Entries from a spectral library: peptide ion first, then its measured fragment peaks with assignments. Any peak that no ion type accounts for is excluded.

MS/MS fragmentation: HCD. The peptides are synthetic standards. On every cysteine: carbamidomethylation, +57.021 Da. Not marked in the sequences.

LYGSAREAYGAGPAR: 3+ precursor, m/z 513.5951
112.087	15	imm R-NH3
136.076	583	imm Y
155.081	12	GP internal
169.097	12	PA internal
175.119	116	y1
221.092	18	YG internal
226.119	14	AGP internal
249.160	283	a2
277.155	29	b2
308.125	11	YGS internal
326.182	59	y3-NH3
343.208	26	y3
372.199	23	GSAR internal
383.204	56	y4-NH3
400.231	68	y4
471.268	36	y5
511.261	18	y6-NH3
515.757	21	y10-NH3++
524.271	12	y10++
528.289	140	y6
559.789	30	y11++
603.305	56	y12++
622.811	69	y13-H2O++
631.816	999	y13++
691.352	83	y7
704.343	27	y14-H2O++
704.839	41	y14-NH3++
713.347	470	y14++
762.389	81	y8
820.432	15	a8
848.431	12	b8
873.417	13	y9-H2O
891.433	76	y9
1030.509	21	y10-NH3
1101.548	11	y11-NH3
ID confidence: 0.99

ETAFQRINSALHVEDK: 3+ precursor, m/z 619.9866
110.071	823	imm H
120.081	898	imm F
129.102	655	y1-H2O
130.086	299	y1-NH3
147.113	449	y1
203.103	372	a2
209.140	129	HV-CO internal
213.087	468	b2-H2O
231.094	171	b2
237.135	197	HV internal
262.140	543	y2
284.123	202	b3-H2O
314.158	364	y5++
348.166	119	HVE-H2O internal
366.177	120	HVE internal
370.699	119	y6++
373.172	371	y3-H2O
391.182	397	y3
432.237	125	FQR internal
481.204	232	HVED internal
490.251	638	y4
515.258	184	b9-H2O++
613.983	277	precursor-H2O+++
627.309	759	y5
641.349	281	y11++
675.854	159	b12-H2O++
696.375	130	y12-H2O++
696.867	207	y12-NH3++
705.380	549	y12++
715.352	259	b6-H2O
740.397	366	y6
778.913	839	y13++
805.921	118	y14-NH3++
811.424	167	y7
814.432	999	y14++
828.443	130	b7-H2O
864.956	214	y15++
898.461	162	y8
1012.502	205	y9
1029.522	120	b9-H2O
1100.547	231	b10-H2O
1213.633	291	b11-H2O
ID confidence: 0.99